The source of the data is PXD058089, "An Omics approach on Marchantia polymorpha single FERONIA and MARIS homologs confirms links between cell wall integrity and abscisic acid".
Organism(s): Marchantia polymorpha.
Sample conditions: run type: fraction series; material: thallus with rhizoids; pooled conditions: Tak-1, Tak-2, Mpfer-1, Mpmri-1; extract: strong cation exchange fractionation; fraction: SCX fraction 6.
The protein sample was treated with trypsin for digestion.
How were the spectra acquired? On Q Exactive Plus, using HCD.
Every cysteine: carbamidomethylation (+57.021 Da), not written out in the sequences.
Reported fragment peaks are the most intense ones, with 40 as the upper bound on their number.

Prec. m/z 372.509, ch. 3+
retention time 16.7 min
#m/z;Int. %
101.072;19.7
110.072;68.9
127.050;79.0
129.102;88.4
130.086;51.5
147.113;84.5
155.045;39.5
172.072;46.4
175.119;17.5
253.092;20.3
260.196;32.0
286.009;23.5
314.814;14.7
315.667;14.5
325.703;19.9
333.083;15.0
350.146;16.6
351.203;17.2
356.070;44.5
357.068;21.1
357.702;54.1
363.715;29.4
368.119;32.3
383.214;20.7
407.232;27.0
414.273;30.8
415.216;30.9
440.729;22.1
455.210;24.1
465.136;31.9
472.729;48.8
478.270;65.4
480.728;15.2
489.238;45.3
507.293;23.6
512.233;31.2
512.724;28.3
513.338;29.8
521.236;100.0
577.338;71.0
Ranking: {"GNDDHVAM(ox)IK": "firm, 99%"}
Chemical formula: C45H74N14O17S | Intensity explained: 67% | Bond coverage: 8 of 9 | From protein: 14-3-3 domain-containing protein (AXG93_1130s1190, A0A176VJA6) | Position in protein: 80-89 | Taxon: Marchantia polymorpha | Precursor neutral mass: 1114.505 Da | Order taken from the database: G1-N2
Peak labels: 147.113: y1 | 260.196: y2 | 407.232: y3 | 478.270: y4 | 577.338: y5 | 357.702: y6++ | 415.216: y7++ | 472.729: y8++ | 172.072: b2 | 129.102: y1-H2O | 130.086: y1-NH3 | 414.273: y4-CH4SO | 513.338: y5-CH4SO | 325.703: y6-CH4SO++ | 383.214: y7-CH4SO++ | 440.729: y8-CH4SO++ | 521.236: y9-NH3++ | 155.045: b2-NH3 | 253.092: DH internal | 368.119: DDH internal | 455.210: HVAM(ox) internal | 110.072: imm. H